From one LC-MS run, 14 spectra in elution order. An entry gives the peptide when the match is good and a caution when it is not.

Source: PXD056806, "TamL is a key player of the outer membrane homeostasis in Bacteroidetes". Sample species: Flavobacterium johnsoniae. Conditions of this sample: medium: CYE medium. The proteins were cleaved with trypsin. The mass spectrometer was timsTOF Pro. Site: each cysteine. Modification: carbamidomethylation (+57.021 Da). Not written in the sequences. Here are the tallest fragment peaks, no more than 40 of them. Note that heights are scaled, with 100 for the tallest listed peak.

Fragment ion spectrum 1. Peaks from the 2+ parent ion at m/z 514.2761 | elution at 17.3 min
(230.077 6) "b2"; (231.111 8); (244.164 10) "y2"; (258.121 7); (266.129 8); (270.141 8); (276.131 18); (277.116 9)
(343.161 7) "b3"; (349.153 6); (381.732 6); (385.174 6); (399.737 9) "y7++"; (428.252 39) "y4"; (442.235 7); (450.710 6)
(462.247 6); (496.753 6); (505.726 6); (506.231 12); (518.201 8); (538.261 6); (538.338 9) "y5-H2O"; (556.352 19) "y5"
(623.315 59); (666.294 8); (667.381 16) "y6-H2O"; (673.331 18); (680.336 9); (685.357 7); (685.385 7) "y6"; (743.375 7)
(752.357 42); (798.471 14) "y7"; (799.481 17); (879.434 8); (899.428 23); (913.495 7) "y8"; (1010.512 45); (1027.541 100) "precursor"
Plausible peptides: {"NDLEKPSPK": "99%"}
Chemical formula: C44H74N12O16 | Bonds covered: 6 of 8 | Residues the ladder does not order: P6-S7, P8-K9

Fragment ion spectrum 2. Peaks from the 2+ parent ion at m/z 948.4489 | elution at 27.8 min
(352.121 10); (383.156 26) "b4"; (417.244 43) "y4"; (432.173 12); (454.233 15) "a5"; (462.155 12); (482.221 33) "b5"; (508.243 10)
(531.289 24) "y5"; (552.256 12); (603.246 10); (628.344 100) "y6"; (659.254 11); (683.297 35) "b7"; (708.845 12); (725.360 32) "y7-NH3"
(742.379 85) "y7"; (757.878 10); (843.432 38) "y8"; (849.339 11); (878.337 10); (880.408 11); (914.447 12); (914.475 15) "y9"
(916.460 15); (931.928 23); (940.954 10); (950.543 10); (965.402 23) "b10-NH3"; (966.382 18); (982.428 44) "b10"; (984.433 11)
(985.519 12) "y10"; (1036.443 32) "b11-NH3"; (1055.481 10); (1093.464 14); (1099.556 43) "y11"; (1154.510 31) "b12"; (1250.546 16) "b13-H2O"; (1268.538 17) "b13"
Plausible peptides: {"D(-18.01)GLDVNSNNAATNPNGVNK": "40%", "DGLD(-18.01)VNSNNAATNPNGVNK": "40%"}

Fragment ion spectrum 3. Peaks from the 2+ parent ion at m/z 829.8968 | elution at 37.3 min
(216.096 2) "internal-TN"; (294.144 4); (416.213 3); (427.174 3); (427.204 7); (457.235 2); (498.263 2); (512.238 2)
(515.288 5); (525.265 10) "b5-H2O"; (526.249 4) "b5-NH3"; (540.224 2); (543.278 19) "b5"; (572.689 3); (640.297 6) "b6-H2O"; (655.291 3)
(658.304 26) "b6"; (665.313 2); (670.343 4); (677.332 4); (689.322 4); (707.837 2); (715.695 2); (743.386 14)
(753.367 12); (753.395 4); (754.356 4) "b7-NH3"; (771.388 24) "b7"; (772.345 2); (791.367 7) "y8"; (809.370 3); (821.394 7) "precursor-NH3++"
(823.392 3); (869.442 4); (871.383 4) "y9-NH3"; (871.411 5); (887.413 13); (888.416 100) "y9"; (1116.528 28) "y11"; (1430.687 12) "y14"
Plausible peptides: {"EVTNVDLPNGGTTN(+0.98)AR": "50%", "EVTNVDLPN(+0.98)GGTTNAR": "25%"}

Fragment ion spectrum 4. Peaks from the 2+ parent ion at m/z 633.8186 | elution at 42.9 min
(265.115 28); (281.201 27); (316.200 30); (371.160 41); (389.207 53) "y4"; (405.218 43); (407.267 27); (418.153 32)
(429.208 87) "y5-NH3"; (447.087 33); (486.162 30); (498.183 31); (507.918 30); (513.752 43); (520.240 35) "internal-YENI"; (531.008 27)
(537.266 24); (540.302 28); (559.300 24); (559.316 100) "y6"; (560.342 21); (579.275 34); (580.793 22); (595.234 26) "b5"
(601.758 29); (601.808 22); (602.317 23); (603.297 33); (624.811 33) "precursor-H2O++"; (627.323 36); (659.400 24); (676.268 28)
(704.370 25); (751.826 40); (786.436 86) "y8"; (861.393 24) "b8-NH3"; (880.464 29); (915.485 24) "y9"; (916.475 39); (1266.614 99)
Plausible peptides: {"TSYENILGGNAK": "80%"}

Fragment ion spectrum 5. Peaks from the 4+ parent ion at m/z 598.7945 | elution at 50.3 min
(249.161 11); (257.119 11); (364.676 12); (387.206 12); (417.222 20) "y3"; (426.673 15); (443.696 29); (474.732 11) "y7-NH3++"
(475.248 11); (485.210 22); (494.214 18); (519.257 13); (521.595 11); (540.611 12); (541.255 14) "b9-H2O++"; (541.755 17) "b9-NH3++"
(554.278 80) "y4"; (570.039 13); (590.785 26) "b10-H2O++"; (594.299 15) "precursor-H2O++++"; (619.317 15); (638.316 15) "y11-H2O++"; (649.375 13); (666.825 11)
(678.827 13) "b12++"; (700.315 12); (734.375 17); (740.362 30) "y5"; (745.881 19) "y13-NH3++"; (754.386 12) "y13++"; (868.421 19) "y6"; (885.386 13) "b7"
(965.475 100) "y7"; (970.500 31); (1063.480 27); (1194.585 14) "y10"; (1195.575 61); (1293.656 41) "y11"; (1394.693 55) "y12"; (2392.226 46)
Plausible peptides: {"NDKHN(+0.98)FQLTVTGAPQWHNQR": "45%", "NDKHNFQ(+0.98)LTVTGAPQWHNQR": "25%", "N(+0.98)DKHNFQLTVTGAPQWHNQR": "20%"}

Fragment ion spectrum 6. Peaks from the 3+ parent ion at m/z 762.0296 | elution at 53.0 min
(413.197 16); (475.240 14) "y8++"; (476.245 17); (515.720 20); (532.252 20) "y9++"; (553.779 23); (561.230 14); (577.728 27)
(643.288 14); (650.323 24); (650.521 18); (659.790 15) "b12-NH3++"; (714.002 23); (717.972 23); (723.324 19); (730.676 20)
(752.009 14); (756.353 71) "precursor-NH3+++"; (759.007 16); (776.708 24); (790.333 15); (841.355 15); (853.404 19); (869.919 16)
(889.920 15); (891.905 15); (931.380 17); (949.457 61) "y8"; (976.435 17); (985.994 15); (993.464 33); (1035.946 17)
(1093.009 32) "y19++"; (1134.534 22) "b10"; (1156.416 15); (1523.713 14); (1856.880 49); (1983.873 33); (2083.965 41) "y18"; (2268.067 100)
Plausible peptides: {"VTVDDTNKNFSNPSDFN(+0.98)LQK": "25%", "VTVDDTNKNFSNPSDFNLQ(+0.98)K": "20%"}

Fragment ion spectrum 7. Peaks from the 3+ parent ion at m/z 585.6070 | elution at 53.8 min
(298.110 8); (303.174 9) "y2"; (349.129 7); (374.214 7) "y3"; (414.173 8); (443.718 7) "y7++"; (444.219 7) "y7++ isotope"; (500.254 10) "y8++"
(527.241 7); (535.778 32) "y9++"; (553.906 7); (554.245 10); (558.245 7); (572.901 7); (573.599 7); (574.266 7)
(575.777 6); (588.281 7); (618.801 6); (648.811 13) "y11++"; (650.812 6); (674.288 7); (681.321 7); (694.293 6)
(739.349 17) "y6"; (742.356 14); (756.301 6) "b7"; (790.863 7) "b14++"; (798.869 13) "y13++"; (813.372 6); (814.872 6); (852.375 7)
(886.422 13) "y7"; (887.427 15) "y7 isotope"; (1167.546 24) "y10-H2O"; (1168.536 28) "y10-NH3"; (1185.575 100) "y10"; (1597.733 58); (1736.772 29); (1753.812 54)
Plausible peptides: {"GTNWQ(-17.03)DAIFNNHAQR": "65%", "GTN(-17.03)WQDAIFNNHAQR": "10%"}

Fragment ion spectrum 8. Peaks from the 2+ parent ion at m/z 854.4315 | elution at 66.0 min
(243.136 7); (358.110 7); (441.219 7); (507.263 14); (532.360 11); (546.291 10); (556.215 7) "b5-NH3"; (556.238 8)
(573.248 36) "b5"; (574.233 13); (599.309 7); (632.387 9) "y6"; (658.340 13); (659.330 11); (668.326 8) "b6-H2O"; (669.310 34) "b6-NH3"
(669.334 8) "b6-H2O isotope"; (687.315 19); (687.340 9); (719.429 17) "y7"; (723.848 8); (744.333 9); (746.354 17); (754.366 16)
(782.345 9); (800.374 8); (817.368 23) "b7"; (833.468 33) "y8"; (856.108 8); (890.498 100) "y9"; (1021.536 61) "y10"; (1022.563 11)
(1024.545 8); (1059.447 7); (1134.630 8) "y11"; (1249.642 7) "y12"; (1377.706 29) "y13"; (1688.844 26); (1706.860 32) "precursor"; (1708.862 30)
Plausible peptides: {"SLEQDLMGNSTTAVIK as its M+1 isotope": "75%", "SLEQ(+0.98)DLMGNSTTAVIK": "15%"}

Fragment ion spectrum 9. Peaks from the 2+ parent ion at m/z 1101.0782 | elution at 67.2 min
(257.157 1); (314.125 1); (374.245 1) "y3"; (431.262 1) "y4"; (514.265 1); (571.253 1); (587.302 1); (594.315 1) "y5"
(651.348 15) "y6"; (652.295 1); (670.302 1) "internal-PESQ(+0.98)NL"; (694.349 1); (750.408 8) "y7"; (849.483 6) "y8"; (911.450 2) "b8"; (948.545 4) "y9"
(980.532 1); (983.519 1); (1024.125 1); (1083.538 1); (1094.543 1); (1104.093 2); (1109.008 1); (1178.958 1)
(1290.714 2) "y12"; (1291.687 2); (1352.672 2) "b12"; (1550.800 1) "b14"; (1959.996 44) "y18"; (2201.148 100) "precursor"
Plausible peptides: {"LQPESQ(+0.98)NLNEVVVVGYGVQK": "40%", "LQPESQN(+0.98)LNEVVVVGYGVQK": "40%", "LQPESQNLN(+0.98)EVVVVGYGVQK": "10%"}

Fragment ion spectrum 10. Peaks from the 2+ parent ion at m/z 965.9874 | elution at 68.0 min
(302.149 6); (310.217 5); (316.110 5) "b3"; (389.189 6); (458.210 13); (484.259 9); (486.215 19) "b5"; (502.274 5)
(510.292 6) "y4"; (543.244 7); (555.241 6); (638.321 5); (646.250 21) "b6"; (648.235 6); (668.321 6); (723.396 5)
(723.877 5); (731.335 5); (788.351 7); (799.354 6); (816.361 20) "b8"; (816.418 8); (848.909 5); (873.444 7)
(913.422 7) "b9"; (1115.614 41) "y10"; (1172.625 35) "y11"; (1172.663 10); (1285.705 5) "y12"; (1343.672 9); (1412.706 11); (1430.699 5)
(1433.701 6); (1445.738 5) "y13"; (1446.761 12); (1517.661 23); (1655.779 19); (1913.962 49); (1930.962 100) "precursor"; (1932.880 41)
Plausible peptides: {"ADEAVCIGPPPSNLSYLK": "90%"}
Chemical formula: C85H135N21O28S | Bonds covered: 7 of 17 | Residues the ladder does not order: A1-E3, A4-V5, P10-L14, S15-K18

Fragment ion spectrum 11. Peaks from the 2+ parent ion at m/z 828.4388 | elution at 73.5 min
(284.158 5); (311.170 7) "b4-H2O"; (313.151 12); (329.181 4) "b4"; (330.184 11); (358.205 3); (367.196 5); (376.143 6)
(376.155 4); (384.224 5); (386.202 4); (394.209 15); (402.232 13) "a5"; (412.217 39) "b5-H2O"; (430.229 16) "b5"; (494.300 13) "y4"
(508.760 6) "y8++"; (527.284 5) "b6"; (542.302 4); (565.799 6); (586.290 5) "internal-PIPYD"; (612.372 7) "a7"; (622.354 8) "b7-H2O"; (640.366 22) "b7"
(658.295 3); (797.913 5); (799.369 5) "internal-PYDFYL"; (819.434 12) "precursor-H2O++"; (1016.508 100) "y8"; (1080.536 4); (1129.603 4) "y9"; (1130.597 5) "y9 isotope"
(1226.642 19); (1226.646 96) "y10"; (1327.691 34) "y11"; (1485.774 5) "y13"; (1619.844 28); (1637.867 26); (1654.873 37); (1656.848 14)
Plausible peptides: {"VAGTTPIPYDFYLAK": "90%"}
Chemical formula: C80H118N16O22 | Bonds covered: 6 of 14 | Residues the ladder does not order: V1-A2, G3-T4, P8-F11, Y12-K15

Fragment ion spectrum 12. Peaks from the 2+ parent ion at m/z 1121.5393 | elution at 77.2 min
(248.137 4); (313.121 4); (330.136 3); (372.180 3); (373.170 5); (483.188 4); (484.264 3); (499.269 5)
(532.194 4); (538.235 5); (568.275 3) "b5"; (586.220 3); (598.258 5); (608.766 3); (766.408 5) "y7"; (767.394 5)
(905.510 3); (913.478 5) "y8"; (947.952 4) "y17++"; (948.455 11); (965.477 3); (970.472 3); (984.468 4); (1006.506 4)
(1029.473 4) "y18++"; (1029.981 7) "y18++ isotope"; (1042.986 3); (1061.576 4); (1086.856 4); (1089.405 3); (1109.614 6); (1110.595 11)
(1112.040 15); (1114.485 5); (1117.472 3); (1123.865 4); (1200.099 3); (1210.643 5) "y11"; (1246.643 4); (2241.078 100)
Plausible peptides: {"LAYYGSDN(+0.98)FTPVFYLNGATK": "70%", "LAYYGSDNFTPVFYLNGATK as its M+1 isotope": "5%"}

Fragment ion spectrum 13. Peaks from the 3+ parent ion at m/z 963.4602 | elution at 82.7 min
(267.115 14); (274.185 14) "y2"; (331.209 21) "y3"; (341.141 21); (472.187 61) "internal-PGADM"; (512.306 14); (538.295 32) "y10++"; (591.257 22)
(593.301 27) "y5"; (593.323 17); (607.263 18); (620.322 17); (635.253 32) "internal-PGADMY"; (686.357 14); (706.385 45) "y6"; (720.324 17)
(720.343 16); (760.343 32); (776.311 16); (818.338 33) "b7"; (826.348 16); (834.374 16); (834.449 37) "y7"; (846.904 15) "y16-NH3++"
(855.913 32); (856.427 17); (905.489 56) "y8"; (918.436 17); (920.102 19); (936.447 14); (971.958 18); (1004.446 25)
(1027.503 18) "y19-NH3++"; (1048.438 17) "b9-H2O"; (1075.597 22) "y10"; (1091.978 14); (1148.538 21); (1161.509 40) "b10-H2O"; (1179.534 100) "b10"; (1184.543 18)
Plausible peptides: {"LMNTENN(+0.98)FTLPGADMYLGAQLFDGVR": "35%", "LMN(+0.98)TENNFTLPGADMYLGAQLFDGVR": "25%", "LMNTEN(+0.98)NFTLPGADMYLGAQLFDGVR": "25%"}

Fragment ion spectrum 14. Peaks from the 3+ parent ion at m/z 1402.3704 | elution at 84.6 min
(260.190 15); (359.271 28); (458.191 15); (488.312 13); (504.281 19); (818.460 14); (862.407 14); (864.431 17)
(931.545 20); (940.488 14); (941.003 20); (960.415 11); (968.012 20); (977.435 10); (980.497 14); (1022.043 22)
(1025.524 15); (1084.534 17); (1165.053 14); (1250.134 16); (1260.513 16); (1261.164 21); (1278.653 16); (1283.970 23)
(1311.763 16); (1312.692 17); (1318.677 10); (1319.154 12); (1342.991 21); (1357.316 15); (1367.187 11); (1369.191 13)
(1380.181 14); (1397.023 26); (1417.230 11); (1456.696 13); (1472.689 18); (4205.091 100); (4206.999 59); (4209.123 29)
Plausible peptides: unidentified